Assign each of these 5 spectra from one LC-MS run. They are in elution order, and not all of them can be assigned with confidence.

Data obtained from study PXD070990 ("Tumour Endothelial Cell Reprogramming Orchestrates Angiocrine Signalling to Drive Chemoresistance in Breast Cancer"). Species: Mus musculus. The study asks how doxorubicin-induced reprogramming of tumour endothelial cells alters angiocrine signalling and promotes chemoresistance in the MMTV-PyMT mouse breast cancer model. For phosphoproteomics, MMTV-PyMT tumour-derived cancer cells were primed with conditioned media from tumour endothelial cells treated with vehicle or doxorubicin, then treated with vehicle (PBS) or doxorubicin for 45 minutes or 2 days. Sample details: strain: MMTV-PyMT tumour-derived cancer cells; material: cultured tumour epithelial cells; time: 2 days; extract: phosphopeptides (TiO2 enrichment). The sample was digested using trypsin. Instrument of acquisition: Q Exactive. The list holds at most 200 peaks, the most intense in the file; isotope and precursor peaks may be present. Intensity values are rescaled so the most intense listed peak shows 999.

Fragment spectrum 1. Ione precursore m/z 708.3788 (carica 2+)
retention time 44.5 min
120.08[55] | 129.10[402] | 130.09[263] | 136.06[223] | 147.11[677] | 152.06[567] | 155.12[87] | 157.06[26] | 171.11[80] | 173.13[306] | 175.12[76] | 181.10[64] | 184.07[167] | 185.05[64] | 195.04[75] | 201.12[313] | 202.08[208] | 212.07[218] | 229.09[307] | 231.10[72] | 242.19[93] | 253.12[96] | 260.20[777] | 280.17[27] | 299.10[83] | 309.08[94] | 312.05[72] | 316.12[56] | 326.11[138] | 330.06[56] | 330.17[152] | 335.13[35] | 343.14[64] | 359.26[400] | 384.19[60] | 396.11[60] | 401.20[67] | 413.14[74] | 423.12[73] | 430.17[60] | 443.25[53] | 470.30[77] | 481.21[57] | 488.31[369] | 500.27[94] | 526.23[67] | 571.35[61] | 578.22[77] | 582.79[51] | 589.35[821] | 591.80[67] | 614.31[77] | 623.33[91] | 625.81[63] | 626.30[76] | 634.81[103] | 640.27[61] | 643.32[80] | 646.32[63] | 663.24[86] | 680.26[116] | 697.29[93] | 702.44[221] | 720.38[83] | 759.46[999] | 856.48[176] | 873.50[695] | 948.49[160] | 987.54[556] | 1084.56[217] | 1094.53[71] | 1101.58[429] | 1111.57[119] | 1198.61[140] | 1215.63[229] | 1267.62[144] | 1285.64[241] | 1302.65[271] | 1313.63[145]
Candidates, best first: {"ISNNNNGLTEVLK": 0.99}
Molecular formula: C59H102N18O22 | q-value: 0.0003 | Precursor neutral mass: 1414.743 Da
Interpreted peaks: y1 +K = 147.11, y2 +L = 260.20, y3 +V = 359.26, y4 +E = 488.31, y5 +T = 589.35, y6 +L = 702.44, y7 +G = 759.46, y8 +N = 873.50, y9 +N = 987.54, y10 +N = 1101.58, y11 +N = 1215.63, y12 +S = 1302.65, b2 +IS = 201.12, y1-H2O = 129.10, y1-NH3 = 130.09, y2-H2O = 242.19, y4-H2O = 470.30, y5-H2O = 571.35, y8-NH3 = 856.48, y10-NH3 = 1084.56, y11-NH3 = 1198.61, y12-NH3 = 1285.64, y12-NH3++ = 643.32, b5-NH3 = 526.23, b6-NH3 = 640.27, b7-NH3 = 697.29, a2 = 173.13, int. GL = 171.11, int. SN-H2O = 184.07, int. SN = 202.08, int. NN = 229.09, int. TE = 231.10, int. SNN = 316.12, int. TEV = 330.17, int. NNN = 343.14, int. GLTE = 401.20, int. SNNN = 430.17, int. LTEV = 443.25

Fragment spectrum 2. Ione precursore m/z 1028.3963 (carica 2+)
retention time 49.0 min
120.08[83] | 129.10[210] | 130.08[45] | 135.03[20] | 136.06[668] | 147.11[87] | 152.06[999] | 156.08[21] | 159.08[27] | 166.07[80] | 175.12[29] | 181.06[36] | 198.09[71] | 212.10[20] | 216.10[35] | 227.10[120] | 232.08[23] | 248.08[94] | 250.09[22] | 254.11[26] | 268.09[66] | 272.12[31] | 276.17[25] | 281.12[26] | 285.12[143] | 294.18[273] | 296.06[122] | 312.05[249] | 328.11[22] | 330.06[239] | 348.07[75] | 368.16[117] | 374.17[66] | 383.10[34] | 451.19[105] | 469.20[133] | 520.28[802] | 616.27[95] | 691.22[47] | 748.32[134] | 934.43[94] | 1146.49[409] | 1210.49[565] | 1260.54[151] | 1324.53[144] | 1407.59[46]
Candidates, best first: {"S(ph)QSTTFNPDDM(ox)SEPEFK": 0.80, "SQS(ph)TTFNPDDM(ox)SEPEFK": 0.10}
These differ only in where the modification sits.
Precursor neutral mass: 2054.778 Da
Interpreted peaks for the first candidate: y1 +K = 147.11, y2 +F = 294.18, y4 +PE = 520.28, y10 = 1210.49, y11 +N = 1324.53, b2 +S(ph)Q = 296.06, b3 +S = 383.10, y1-H2O = 129.10, y1-NH3 = 130.08, y2-H2O = 276.17, y10-CH4SO = 1146.49, y11-CH4SO = 1260.54, y12-CH4SO = 1407.59, b2-H3PO4 = 198.09, b3-H3PO4 = 285.12, b7-H3PO4 = 748.32, int. PDD = 328.11, int. PEF = 374.17, int. PDDM(ox)SE = 691.22, Imm-F = 120.08

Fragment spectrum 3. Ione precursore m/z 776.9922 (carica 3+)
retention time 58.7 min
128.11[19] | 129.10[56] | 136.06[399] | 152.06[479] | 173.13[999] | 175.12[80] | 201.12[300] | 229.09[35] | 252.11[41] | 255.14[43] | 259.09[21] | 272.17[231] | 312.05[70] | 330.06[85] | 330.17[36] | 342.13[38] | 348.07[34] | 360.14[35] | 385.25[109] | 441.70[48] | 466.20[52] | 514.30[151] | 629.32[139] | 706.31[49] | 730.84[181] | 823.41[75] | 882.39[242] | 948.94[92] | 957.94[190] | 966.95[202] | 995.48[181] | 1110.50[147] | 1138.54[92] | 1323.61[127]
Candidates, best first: {"SLEETLHNVDLS(ph)S(ph)DDELPR": 0.85}
Molecular formula: C90H147N25O43P2 | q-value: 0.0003 | Precursor neutral mass: 2327.955 Da
Interpreted peaks: y1 +R = 175.12, y2 +P = 272.17, y3 +L = 385.25, y4 +E = 514.30, y5 +D = 629.32, b2 +SL = 201.12, b3 +E = 330.17, b10 = 1138.54, y2-NH3 = 255.14, a2 = 173.13, int. HN = 252.11, int. EE = 259.09, int. EET-H2O = 342.13, int. EET = 360.14, int. HNVD = 466.20

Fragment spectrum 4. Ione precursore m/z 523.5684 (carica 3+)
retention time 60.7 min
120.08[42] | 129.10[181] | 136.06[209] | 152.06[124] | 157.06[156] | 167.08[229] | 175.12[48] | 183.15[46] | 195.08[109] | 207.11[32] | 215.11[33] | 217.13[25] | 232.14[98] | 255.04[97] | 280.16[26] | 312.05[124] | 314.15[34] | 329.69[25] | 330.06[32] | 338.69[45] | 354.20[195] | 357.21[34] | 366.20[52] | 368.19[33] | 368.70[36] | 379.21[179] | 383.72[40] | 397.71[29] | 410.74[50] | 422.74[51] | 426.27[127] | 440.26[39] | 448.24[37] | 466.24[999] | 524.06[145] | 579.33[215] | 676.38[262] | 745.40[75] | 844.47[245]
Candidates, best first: {"SS(ph)PFKVS(ph)PLSFGR": 0.80, "S(ph)SPFKVS(ph)PLSFGR": 0.15}
These differ only in where the modification sits.
Precursor neutral mass: 1567.683 Da
Interpreted peaks for the first candidate: y1 +R = 175.12, y2 +G = 232.14, y3 +F = 379.21, y4 +S = 466.24, y5 +L = 579.33, y6 +P = 676.38, y6++ = 338.69, b2 +SS(ph) = 255.04, y2-NH3 = 215.11, y6-H2O++ = 329.69, y7-H3PO4 = 745.40, y8-H3PO4 = 844.47, y8-H3PO4++ = 422.74, b2-H3PO4 = 157.06, Imm-F = 120.08

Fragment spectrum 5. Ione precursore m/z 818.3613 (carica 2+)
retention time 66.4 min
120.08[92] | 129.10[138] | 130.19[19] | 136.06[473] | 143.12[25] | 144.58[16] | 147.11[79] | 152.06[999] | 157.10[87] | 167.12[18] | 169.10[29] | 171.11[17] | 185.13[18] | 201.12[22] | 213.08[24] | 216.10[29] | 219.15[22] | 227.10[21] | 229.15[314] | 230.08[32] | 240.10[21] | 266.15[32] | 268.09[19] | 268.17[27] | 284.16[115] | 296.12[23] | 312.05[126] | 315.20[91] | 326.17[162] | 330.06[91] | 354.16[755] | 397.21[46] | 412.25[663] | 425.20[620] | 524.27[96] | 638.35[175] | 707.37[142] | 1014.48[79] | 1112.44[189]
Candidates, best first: {"(pyro)-QELAVFC(cam)S(ph)PEPPAK": 0.99}
Molecular formula: C70H107N16O25PS | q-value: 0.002 | Precursor neutral mass: 1634.708 Da
Interpreted peaks: y1 +K = 147.11, y3 +PA = 315.20, y4 +P = 412.25, y6 +PE = 638.35, y9 +FC(cam)S(ph) = 1112.44, b3 +(pyro)-QEL = 354.16, b4 +A = 425.20, b5 +V = 524.27, y1-H2O = 129.10, y2-NH3 = 201.12, y7-H3PO4 = 707.37, y9-H3PO4 = 1014.48, a2 = 213.08, a3 = 326.17, a4 = 397.21, int. AV-CO = 143.12, int. PA = 169.10, int. AV = 171.11, int. LA = 185.13, int. PE = 227.10, int. PPA = 266.15, Imm-F = 120.08